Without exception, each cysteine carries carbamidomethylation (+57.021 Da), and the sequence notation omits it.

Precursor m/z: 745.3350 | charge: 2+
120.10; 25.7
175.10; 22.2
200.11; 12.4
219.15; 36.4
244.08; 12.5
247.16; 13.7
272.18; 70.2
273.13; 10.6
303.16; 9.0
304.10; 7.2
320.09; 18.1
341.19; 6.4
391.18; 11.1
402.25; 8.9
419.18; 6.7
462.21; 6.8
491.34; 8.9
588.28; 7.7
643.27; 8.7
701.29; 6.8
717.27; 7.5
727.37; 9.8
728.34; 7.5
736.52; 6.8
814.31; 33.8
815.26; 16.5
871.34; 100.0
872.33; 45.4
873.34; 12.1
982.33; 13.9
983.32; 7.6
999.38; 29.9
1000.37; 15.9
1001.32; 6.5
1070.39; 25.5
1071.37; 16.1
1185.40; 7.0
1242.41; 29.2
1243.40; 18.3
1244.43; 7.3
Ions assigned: 272.18 = y2, 175.10 = y1, 244.08 = b2, 643.27 = y6, 717.27 = b6-NH3, 736.52 = precursor-H2O++
Peptide call: QDVDEM(ox)INAADPR (high, 90%)
PTMs: oxidation on M6; Theoretical neutral mass: 1488.6515 Da; Error: +2.7 ppm; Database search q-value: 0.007; Species: Exaiptasia diaphana

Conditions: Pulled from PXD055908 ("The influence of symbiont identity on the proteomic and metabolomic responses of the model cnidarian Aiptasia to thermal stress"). The sample originates from Exaiptasia diaphana. Sample details: material: host tissue fraction (symbionts removed). Digestion was done with trypsin. Instrument = Orbitrap Fusion Lumos; fragmentation = HCD. The fragment scans are low resolution (about ±0.5 m/z).